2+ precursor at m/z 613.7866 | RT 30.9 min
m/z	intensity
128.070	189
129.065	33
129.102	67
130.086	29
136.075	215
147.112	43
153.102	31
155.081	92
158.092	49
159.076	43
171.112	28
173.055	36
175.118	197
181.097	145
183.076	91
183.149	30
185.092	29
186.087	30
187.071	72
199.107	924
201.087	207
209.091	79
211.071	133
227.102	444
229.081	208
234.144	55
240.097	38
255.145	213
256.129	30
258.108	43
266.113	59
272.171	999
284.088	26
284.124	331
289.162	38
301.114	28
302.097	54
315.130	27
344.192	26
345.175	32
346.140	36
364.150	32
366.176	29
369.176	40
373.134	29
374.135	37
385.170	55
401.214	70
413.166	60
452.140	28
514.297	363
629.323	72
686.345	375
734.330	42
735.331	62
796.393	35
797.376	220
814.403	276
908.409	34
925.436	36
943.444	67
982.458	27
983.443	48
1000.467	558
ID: [Delta:H(2)C(2)]-EAGEQGDIEPR
How sure: high
Modified residues: an acetaldehyde adduct on the N-terminus
Calculated mass: 1225.5575 Da
Precursor mass error: +0.9 ppm
Share of listed intensity explained: 76%
Backbone bonds with an ion: 9 of 10
Protein: Ras GTPase-activating protein-binding protein 1 (G3BP1, Q13283)
Protein positions: 321-331
Measured neutral mass: 1225.559 Da
Order not shown by the fragments: E1-A2
Assigned peaks:
128.070	a1
129.065	internal-AG
158.092	y1-NH3
159.076	internal-GE-CO
173.055	internal-GD
175.118	y1
186.087	internal-QG
187.071	internal-GE
199.107	a2
209.091	b2-H2O
227.102	b2
240.097	internal-EQ-H2O
255.145	y2-NH3
256.129	a3
258.108	internal-EQ
266.113	b3-H2O
272.171	y2
284.124	b3
301.114	internal-QGD
315.130	internal-GEQ
385.170	a4
401.214	y3
413.166	b4
514.297	y4
629.323	y5
686.345	y6
796.393	y7-H2O
797.376	y7-NH3
814.403	y7
925.436	y8-H2O
943.444	y8
982.458	y9-H2O
983.443	y9-NH3
1000.467	y9

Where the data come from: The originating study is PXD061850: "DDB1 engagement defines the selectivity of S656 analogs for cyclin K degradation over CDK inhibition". Biological source: Homo sapiens. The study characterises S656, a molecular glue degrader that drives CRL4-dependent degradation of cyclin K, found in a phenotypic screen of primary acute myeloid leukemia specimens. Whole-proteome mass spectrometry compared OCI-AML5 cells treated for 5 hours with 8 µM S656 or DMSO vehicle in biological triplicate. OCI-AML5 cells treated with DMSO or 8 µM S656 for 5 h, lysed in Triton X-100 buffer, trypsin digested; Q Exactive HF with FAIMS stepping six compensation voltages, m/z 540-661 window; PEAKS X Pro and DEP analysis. The sample: strain: OCI-AML5; material: cells. Digest: trypsin. Spectra from Q Exactive HF, fragmentation method HCD.